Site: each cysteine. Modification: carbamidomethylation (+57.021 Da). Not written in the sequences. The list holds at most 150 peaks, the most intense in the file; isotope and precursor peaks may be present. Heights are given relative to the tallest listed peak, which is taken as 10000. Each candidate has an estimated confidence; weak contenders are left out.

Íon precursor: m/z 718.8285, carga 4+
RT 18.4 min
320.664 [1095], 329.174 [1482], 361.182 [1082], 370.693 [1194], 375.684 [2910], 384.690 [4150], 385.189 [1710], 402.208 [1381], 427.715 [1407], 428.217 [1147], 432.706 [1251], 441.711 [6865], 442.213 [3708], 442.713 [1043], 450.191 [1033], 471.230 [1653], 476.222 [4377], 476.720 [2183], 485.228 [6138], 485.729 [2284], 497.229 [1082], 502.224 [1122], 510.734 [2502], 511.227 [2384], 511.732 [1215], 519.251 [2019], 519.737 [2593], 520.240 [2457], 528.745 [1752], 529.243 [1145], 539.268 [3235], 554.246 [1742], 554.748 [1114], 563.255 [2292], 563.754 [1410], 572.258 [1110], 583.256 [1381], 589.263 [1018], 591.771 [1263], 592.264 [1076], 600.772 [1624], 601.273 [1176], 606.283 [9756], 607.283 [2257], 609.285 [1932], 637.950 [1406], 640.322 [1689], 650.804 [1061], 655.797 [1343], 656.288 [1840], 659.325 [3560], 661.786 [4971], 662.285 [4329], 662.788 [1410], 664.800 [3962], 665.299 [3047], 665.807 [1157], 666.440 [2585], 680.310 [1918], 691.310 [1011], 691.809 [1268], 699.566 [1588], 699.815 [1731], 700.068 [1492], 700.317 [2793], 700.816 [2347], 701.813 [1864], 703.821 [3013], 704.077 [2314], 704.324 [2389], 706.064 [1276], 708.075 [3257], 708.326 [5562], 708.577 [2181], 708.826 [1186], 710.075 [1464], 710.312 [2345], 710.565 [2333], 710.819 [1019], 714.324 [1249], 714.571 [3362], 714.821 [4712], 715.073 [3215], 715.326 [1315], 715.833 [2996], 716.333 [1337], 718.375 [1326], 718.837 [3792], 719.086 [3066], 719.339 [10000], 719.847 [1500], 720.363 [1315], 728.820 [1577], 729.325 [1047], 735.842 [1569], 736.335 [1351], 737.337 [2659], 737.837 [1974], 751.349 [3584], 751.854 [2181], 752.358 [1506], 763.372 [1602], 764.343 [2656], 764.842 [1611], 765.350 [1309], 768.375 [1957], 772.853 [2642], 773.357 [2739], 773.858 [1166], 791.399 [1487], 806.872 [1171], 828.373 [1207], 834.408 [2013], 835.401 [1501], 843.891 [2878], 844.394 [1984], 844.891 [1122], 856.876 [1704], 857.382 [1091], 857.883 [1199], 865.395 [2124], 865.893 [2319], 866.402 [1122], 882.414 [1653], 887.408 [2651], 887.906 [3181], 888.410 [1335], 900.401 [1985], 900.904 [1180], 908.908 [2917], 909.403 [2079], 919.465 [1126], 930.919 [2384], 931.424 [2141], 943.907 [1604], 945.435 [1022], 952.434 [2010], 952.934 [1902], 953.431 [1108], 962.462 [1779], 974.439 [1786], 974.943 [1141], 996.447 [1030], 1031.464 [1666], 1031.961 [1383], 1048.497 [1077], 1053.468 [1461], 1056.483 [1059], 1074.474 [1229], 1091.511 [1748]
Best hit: SGTRHTQNSSSGQAASSHEQAR(cit)SSAGER (high)
Elemental formula: C109H178N44O48; Calculated monoisotopic mass: 2871.2840 Da; Precursor error: +0.3 ppm; Explained intensity: 56%; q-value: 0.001; From protein: Filaggrin (FLG, P20930); Organism: Homo sapiens
What each peak is: y(6) (606.283), b(8)^2+ (441.711), b(9)^2+ (485.228), precursor-17^4+ 13C (714.821), b(9)-18^2+ (476.222), b(7)^2+ (384.690), b(13)^2+ (664.800), b(8)^2+ 13C (442.213), b(7)-17 (751.349), precursor-17^4+ (714.571), b(5) (539.268), precursor-17^4+ 13C2 (715.073), b(13)^2+ 13C (665.299), y(18)^2+ (908.908), b(7)-18^2+ (375.684), b(14)^2+ (700.317), y(15)^2+ 13C (773.357), y(14)^2+ (737.337), y(15)-17^2+ (764.343), y(15)^2+ (772.853), b(10)-18^2+ (519.737), b(10)-18^2+ 13C (520.240), b(14)^2+ 13C (700.816), y(17)^2+ 13C (865.893), b(11)-18^2+ (563.255), b(9)^2+ 13C (485.729), y(6) 13C (607.283), b(9)-18^2+ 13C (476.720), y(17)^2+ (865.395), y(18)^2+ 13C (909.403), y(5) (519.251), y(8) (834.408), y(19)^2+ (952.434), y(18)-17^2+ (900.401), y(14)^2+ 13C (737.837), b(7) (768.375), b(20)^3+ (680.310), y(19)^2+ 13C (952.934), b(13)-17^2+ (656.288), y(9) (962.462), b(10)^2+ (528.745), y(10) (1091.511), b(7)^2+ 13C (385.189), y(17)-17^2+ (856.876), b(6) (640.322), b(8) (882.414), b(12)^2+ (600.772), y(15)-17^2+ 13C (764.842), y(19)-17^2+ (943.907), y(7) (763.372), y(14)-17^2+ (728.820), b(15)^2+ (735.842), b(7)-17 13C (752.358), b(11)-18^2+ 13C (563.754), b(4) (402.208), b(13)-18^2+ (655.797), precursor-17^4+ 13C3 (715.326), y(15)-17^2+ 13C2 (765.350), b(14)-17^2+ (691.809), b(12)-18^2+ (591.771), b(8)-18^2+ (432.706), precursor-18^4+ (714.324), y(10)-17 (1074.474), y(16)-17^2+ (828.373), y(17)-17^2+ 13C2 (857.883), y(18)-17^2+ 13C (900.904), b(12)^2+ 13C (601.273), y(15)^2+ 13C2 (773.858), b(10)^2+ 13C (529.243), y(5)-17 (502.224), y(17)^2+ 13C2 (866.402), b(11)^2+ (572.258), y(19)^2+ 13C2 (953.431), b(6)^2+ (320.664), y(17)-17^2+ 13C (857.382), y(3) (361.182), b(12)-17^2+ (592.264), b(10) (1056.483), y(14)-17^2+ 13C (729.325), b(8)^2+ 13C2 (442.713), y(9)-17 (945.435), y(6)-17 (589.263), b(14)-18^2+ (691.310)

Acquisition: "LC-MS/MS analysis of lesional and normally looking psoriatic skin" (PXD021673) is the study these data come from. Sample species: Homo sapiens. Sample details: material: healthy skin; clinical group: healthy volunteer. Cleavage enzyme: trypsin. Instrument: Q Exactive; fragmentation: HCD.